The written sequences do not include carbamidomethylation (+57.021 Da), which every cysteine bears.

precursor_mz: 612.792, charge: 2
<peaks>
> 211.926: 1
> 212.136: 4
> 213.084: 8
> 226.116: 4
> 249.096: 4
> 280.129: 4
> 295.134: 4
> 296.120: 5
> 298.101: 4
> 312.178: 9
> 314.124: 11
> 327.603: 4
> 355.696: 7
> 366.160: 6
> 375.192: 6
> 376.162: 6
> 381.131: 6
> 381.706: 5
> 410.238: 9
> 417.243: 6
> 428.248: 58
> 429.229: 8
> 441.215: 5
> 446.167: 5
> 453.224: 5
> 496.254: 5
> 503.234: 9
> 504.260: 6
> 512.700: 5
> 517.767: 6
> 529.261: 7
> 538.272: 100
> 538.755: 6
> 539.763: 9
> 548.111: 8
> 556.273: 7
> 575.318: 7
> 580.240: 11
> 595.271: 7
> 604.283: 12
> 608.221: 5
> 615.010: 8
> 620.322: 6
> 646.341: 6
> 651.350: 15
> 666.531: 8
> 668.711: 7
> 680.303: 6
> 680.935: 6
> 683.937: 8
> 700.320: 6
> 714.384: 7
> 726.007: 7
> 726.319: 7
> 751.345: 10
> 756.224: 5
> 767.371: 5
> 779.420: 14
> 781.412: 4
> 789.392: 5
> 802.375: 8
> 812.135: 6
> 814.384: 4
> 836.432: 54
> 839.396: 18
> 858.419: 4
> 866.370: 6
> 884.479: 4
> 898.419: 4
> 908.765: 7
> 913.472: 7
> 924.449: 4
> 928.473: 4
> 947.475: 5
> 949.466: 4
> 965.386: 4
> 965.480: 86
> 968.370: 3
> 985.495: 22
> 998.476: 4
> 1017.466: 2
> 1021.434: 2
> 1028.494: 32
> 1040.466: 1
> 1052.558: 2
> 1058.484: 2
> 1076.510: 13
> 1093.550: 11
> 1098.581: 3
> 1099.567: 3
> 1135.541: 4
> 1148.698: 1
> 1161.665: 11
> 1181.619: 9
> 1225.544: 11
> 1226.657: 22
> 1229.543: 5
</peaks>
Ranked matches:
1) MQEGQLPEHR, probability 99%
Molecular formula: C50H81N17O17S
Calculated mass: 1223.5717 Da
Intensity explained: 36%
Protein match: Periplakin (Ppl, Q9R269)
Residues: 59-68
Taxon: Mus musculus
Measured neutral mass: 1223.569 Da
Order not fixed by the main ion series: H9-R10
Assigned peaks: 538.272 [y4]; 965.480 [y8]; 836.432 [y7]; 651.350 [y5]; 779.420 [y6]; 1076.510 [y9-NH3]; 604.283 [precursor-NH3++]; 1093.550 [y9]; 312.178 [y2]; 538.755 [y9-NH3++]; 446.167 [b4]; 441.215 [y3]; 947.475 [y8-H2O]

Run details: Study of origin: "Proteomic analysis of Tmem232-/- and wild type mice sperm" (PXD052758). Material from Mus musculus was analysed. Digestion protease: trypsin. The instrument in this experiment was timsTOF Pro. Multiply charged fragments may be listed at their singly charged m/z, since the data were charge-deconvoluted.